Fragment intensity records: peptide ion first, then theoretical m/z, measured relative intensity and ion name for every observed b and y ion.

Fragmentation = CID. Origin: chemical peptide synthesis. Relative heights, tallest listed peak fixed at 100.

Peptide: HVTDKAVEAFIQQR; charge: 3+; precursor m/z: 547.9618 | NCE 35
175.12: 2.95 = y1
216.12: 0.25 = y3++
227.11: 0.90 = b4++
237.13: 21.67 = b2
272.66: 2.48 = y4++
291.16: 0.66 = b5++
303.18: 8.39 = y2
326.67: 6.06 = b6++
338.18: 0.99 = b3
346.20: 4.17 = y5++
376.21: 16.56 = b7++
381.72: 1.83 = y6++
431.24: 38.84 = y3
440.73: 11.60 = b8++
446.24: 1.45 = y7++
453.21: 10.61 = b4
476.25: 23.39 = b9++
495.77: 3.83 = y8++
531.29: 2.73 = y9++
544.32: 13.79 = y4
581.30: 9.69 = b5
595.34: 6.07 = y10++
606.32: 10.31 = b11++
652.34: 7.65 = b6
670.35: 8.39 = b12++
691.39: 51.90 = y5
703.38: 100.00 = y12++
734.38: 5.05 = b13++
751.41: 5.49 = b7
752.91: 47.14 = y13++
762.43: 47.02 = y6
880.45: 2.38 = b8
891.47: 35.16 = y7
951.49: 1.84 = b9
990.54: 7.98 = y8
1061.57: 3.39 = y9
1098.56: 0.99 = b10
1189.67: 0.15 = y10
1211.64: 0.24 = b11
1304.70: 0.05 = y11

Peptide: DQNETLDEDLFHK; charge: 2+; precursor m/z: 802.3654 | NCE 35
244.09: 10.93 = b2
284.17: 7.09 = y2
358.14: 4.94 = b3
431.24: 15.93 = y3
452.21: 5.73 = y7++
487.18: 19.29 = b4
544.32: 30.86 = y4
559.28: 5.18 = y9++
588.23: 10.53 = b5
623.80: 4.38 = y10++
659.35: 21.07 = y5
680.82: 59.86 = y11++
701.31: 21.88 = b6
729.31: 2.80 = b12++
744.85: 40.28 = y12++
788.39: 48.39 = y6
816.34: 7.14 = b7
903.42: 83.79 = y7
945.38: 3.74 = b8
1016.50: 60.60 = y8
1060.41: 12.47 = b9
1117.55: 100.00 = y9
1173.49: 7.83 = b10
1246.59: 21.47 = y10
1320.56: 6.03 = b11
1360.64: 25.05 = y11
1457.62: 20.68 = b12

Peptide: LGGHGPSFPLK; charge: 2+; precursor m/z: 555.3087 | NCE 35
171.11: 0.93 = b2
228.13: 1.20 = b3
260.14: 4.34 = b6++
260.20: 4.34 = y2
296.18: 0.36 = y5++
357.25: 42.14 = y3
365.19: 25.98 = b4
373.22: 0.50 = y7++
377.19: 1.03 = b8++
422.21: 30.81 = b5
425.71: 8.84 = b9++
441.75: 64.84 = y8++
470.26: 34.91 = y9++
482.26: 3.12 = b10++
498.77: 62.35 = y10++
504.32: 16.04 = y4
519.27: 3.18 = b6
591.35: 2.53 = y5
606.30: 4.67 = b7
688.40: 47.12 = y6
745.42: 100.00 = y7
753.37: 47.66 = b8
850.42: 6.38 = b9
882.48: 4.54 = y8
939.50: 2.81 = y9
963.50: 40.80 = b10
996.53: 3.02 = y10

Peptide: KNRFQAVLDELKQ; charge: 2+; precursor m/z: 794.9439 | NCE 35
243.15: 0.94 = b2
275.17: 4.79 = y2
373.21: 0.34 = y6++
373.21: 0.34 = b6++
388.26: 5.36 = y3
399.25: 1.95 = b3
422.74: 0.91 = y7++
422.74: 0.91 = b7++
458.26: 0.38 = y8++
479.29: 2.95 = b8++
517.30: 10.12 = y4
522.29: 0.33 = y9++
536.80: 8.53 = b9++
546.31: 2.58 = b4
595.82: 0.60 = y10++
601.32: 11.40 = b10++
632.33: 5.55 = y5
657.86: 39.38 = b11++
673.88: 1.34 = y11++
674.37: 7.64 = b5
721.91: 100.00 = b12++
730.90: 11.47 = y12++
745.41: 16.31 = y6
745.41: 16.31 = b6
844.48: 22.90 = y7
844.48: 22.90 = b7
915.51: 3.50 = y8
957.56: 16.41 = b8
1043.57: 1.20 = y9
1072.59: 42.48 = b9
1190.64: 2.13 = y10
1201.63: 19.27 = b10
1314.72: 25.63 = b11
1346.74: 0.85 = y11
1442.81: 2.76 = b12
1460.79: 0.26 = y12

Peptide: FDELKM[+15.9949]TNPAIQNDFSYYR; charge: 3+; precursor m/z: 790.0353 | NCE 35
251.13: 0.42 = y3++
263.10: 4.15 = b2
294.64: 0.49 = y4++
317.17: 1.15 = b5++
338.18: 10.78 = y2
368.18: 0.76 = y5++
390.68: 0.38 = b6++
392.15: 5.60 = b3
441.21: 0.42 = b7++
482.71: 1.49 = y7++
501.25: 17.26 = y3
505.23: 8.65 = b4
546.74: 17.00 = y8++
546.76: 17.00 = b9++
582.27: 46.41 = b10++
588.28: 32.54 = y4
603.28: 23.93 = y9++
633.32: 6.13 = b5
638.80: 36.84 = y10++
638.82: 36.84 = b11++
687.33: 62.45 = y11++
702.85: 23.60 = b12++
735.35: 35.01 = y5
744.35: 14.27 = y12++
759.87: 33.23 = b13++
780.36: 10.87 = b6
794.87: 0.42 = y13++
817.38: 23.65 = b14++
850.37: 37.72 = y6
868.39: 4.47 = y14++
881.41: 9.19 = b7
890.91: 18.55 = b15++
932.44: 10.71 = y15++
964.42: 75.44 = y7
988.98: 6.56 = y16++
995.45: 63.23 = b8
1015.96: 6.49 = b17++
1092.47: 100.00 = y8
1092.50: 100.00 = b9
1111.02: 1.17 = y18++
1163.54: 25.76 = b10
1205.56: 41.97 = y9
1276.60: 20.30 = y10
1276.62: 20.30 = b11
1373.65: 5.20 = y11
1404.68: 1.31 = b12
1487.69: 0.21 = y12
1518.73: 0.07 = b13

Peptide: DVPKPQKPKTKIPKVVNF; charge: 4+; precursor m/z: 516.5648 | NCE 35
166.09: 28.78 = y1
215.10: 39.36 = b2
265.16: 0.26 = b7+++
269.16: 0.08 = b5++
280.13: 4.92 = y2
297.51: 0.28 = b8+++
312.16: 0.96 = b3
315.54: 0.29 = y8+++
333.18: 0.50 = b6++
340.21: 1.49 = b9+++
349.22: 0.48 = y9+++
352.21: 33.47 = y6++
373.89: 1.35 = b10+++
379.20: 1.40 = y3
391.92: 0.76 = y10+++
397.23: 1.31 = b7++
408.75: 12.55 = y7++
416.59: 6.36 = b11+++
424.27: 7.50 = y11+++
440.25: 4.40 = b4
454.28: 75.83 = b12+++
466.97: 3.42 = y12+++
472.80: 4.78 = y8++
478.27: 5.65 = y4
486.63: 2.24 = b13+++
509.81: 6.73 = b9++
523.32: 2.37 = y9++
529.33: 2.97 = b14+++
537.30: 2.67 = b5
542.00: 25.07 = y14+++
560.33: 1.93 = b10++
562.35: 98.73 = b15+++
587.37: 4.14 = y10++
595.38: 36.69 = b16+++
606.36: 10.66 = y5
624.38: 34.16 = b11++
635.90: 18.64 = y11++
665.36: 2.09 = b6
680.92: 39.58 = b12++
703.41: 51.86 = y6
729.45: 0.15 = b13++
763.97: 0.58 = y13++
793.46: 4.39 = b7
793.49: 4.39 = b14++
812.50: 100.00 = y14++
816.50: 3.23 = y7
843.03: 24.16 = b15++
876.55: 0.54 = y15++
892.56: 0.73 = b16++
944.59: 0.32 = y8
1018.60: 0.45 = b9
1045.64: 0.40 = y9
1270.79: 0.47 = y11

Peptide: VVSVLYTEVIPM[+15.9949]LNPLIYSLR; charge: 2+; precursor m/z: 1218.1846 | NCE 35
375.24: 0.65 = y3
385.24: 0.05 = b4
498.33: 0.24 = b5
538.30: 5.09 = y4
618.34: 0.13 = y10++
651.38: 1.10 = y5
661.39: 0.75 = b6
666.87: 0.10 = y11++
723.41: 0.20 = y12++
762.44: 0.37 = b7
764.47: 0.29 = y6
837.47: 0.30 = y14++
861.52: 6.71 = y7
891.48: 2.56 = b8
969.52: 0.71 = y16++
975.56: 6.74 = y8
990.55: 8.51 = b9
1026.07: 0.37 = y17++
1075.60: 1.45 = y18++
1088.65: 1.66 = y9
1103.63: 21.89 = b10
1119.12: 0.47 = y19++
1168.65: 0.29 = y20++
1200.69: 1.50 = b11
1235.68: 1.04 = y10
1332.73: 100.00 = y11
1347.72: 0.74 = b12
1445.82: 17.02 = y12
1460.81: 2.57 = b13
1544.89: 5.46 = y13
1574.85: 2.78 = b14
1671.90: 0.14 = b15
1673.93: 1.91 = y14
1774.98: 1.74 = y15
1784.99: 0.67 = b16
1898.07: 4.59 = b17
1938.04: 0.66 = y16

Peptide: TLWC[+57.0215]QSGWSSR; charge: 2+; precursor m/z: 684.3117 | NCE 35
215.14: 2.59 = b2
262.15: 2.69 = y2
340.16: 1.03 = y6++
349.18: 11.34 = y3
401.22: 5.85 = b3
404.19: 0.66 = y7++
484.21: 1.21 = y8++
535.26: 4.94 = y4
561.25: 7.09 = b4
577.25: 100.00 = y9++
592.28: 13.10 = y5
633.79: 3.85 = y10++
679.32: 11.98 = y6
689.31: 0.48 = b5
776.34: 4.47 = b6
807.37: 25.12 = y7
833.36: 2.46 = b7
967.41: 33.06 = y8
1019.44: 5.06 = b8
1106.47: 3.24 = b9
1153.48: 16.78 = y9
1193.50: 1.18 = b10

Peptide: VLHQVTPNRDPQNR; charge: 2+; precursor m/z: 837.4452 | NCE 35
289.16: 0.43 = y2
350.22: 0.90 = b3
417.22: 0.23 = y3
450.23: 0.16 = y7++
478.28: 1.36 = b4
514.27: 81.74 = y4
523.30: 0.01 = b9++
549.28: 0.42 = y9++
577.35: 2.05 = b5
580.81: 0.01 = b10++
598.81: 0.24 = y10++
629.30: 0.82 = y5
629.34: 0.82 = b11++
662.84: 0.11 = y11++
678.39: 1.36 = b6
693.37: 0.37 = b12++
731.37: 0.76 = y12++
750.39: 0.36 = b13++
775.45: 0.18 = b7
785.40: 0.37 = y6
787.91: 0.75 = y13++
889.49: 0.31 = b8
996.50: 0.59 = y8
1045.59: 1.15 = b9
1097.54: 0.64 = y9
1160.62: 100.00 = b10
1196.61: 0.28 = y10
1324.67: 0.04 = y11
1385.73: 0.27 = b12
1499.77: 1.21 = b13

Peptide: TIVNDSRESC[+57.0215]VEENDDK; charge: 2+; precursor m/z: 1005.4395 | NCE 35
314.21: 1.94 = b3
377.17: 10.06 = y3
428.25: 1.64 = b4
458.23: 0.83 = b8++
491.21: 34.59 = y4
501.75: 1.36 = b9++
543.28: 10.88 = b5
548.22: 0.76 = y9++
581.76: 0.39 = b10++
620.25: 43.31 = y5
630.31: 1.54 = b6
631.30: 0.32 = b11++
690.79: 2.06 = y11++
695.82: 5.95 = b12++
734.30: 55.96 = y12++
749.29: 44.90 = y6
760.34: 4.19 = b13++
786.41: 16.02 = b7
791.82: 6.06 = y13++
848.36: 58.06 = y7
848.84: 58.06 = y14++
874.87: 4.59 = b15++
898.37: 41.92 = y15++
915.45: 32.32 = b8
932.39: 6.79 = b16++
954.92: 3.90 = y16++
1008.39: 0.70 = y8
1095.43: 22.95 = y9
1162.52: 28.10 = b10
1224.47: 14.55 = y10
1261.58: 72.66 = b11
1380.57: 5.92 = y11
1390.63: 100.00 = b12
1467.60: 50.88 = y12
1519.67: 62.06 = b13
1582.63: 3.83 = y13
1633.71: 19.56 = b14
1696.67: 6.98 = y14
1748.74: 83.35 = b15
1795.74: 3.04 = y15
1863.77: 31.45 = b16

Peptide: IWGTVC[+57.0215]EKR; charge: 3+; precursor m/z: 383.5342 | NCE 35
152.11: 0.18 = y2++
175.12: 0.45 = y1
216.63: 0.03 = y3++
296.65: 0.33 = y4++
300.17: 15.28 = b2
303.21: 1.98 = y2
346.18: 1.87 = y5++
357.19: 0.41 = b3
396.71: 1.11 = y6++
425.22: 100.00 = y7++
432.26: 0.26 = y3
458.24: 0.12 = b4
487.74: 0.08 = b8++
518.26: 25.22 = y8++
557.31: 0.07 = b5
592.29: 0.77 = y4
691.36: 0.19 = y5
717.34: 0.02 = b6
792.40: 0.02 = y6
846.38: 0.05 = b7
849.42: 0.04 = y7

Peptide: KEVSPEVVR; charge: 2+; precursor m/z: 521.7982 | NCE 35
175.12: 3.63 = y1
258.14: 5.97 = b2
274.19: 2.69 = y2
300.18: 2.76 = y5++
335.67: 0.14 = b6++
343.70: 1.56 = y6++
357.21: 9.38 = b3
373.26: 7.31 = y3
385.21: 0.39 = b7++
393.23: 0.04 = y7++
434.74: 0.15 = b8++
444.25: 9.31 = b4
457.75: 0.48 = y8++
502.30: 1.20 = y4
541.30: 0.32 = b5
599.35: 39.21 = y5
670.34: 4.98 = b6
686.38: 53.42 = y6
769.41: 2.82 = b7
785.45: 91.85 = y7
868.48: 5.55 = b8
914.49: 100.00 = y8